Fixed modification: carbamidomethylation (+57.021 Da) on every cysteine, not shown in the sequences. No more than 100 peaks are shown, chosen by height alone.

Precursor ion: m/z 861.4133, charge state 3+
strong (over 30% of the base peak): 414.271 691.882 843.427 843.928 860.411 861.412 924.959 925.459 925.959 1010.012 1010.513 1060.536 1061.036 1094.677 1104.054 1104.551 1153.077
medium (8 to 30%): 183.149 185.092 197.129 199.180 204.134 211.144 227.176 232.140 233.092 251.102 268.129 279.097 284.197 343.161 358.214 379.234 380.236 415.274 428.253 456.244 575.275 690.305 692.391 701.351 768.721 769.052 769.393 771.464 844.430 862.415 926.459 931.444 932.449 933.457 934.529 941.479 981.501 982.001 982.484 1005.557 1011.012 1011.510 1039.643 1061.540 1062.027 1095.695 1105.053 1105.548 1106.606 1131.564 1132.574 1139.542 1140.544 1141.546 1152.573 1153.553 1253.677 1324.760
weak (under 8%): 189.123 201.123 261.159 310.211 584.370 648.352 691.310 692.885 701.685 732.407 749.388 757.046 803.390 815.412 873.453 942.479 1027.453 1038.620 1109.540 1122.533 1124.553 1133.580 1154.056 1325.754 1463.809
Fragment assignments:
y5 648.352
y11^2 691.882
y12^2 749.388
y14^2 843.427
y15^2 924.959
y16^2 981.501
y17^2 1010.012
y18^2 1060.536
y19^2 1104.054
y20^2 1152.573
y20^3 768.721
b2 279.097
y7-NH3 873.453
a2 251.102
prec^3 861.412
int. PSTG 343.161
int. PSTGI 456.244
y20^3 M+1 769.052
y20^3 M+2 769.393
y14^2 M+1 843.928
y14^2 M+2 844.430
y15^2 M+1 925.459
y15^2 M+2 925.959
y15^2 M+3 926.459
y16^2 M+1 982.001
y17^2 M+1 1010.513
y17^2 M+2 1011.012
y17^2 M+3 1011.510
y18^2 M+1 1061.036
y18^2 M+2 1061.540
y19^2 M+1 1104.551
y19^2 M+2 1105.053
y19^2 M+3 1105.548
y20^2 M+1 1153.077
Proposed peptide: YDPSTGIYGMDFFVVLERPGYR, high
PTMs: none | Elemental formula: C120H172N28O34S | Precursor mass error: -5.1 ppm | Share of listed intensity explained: 56% | Bonds covered: 10 of 21 | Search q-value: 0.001 | Precursor neutral mass: 2581.218 Da | Stretches of unproven order: Y1-D2, G9-M10, F12-E17, R18-R22

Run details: The enzyme used for digestion was trypsin. Run on Q Exactive HF.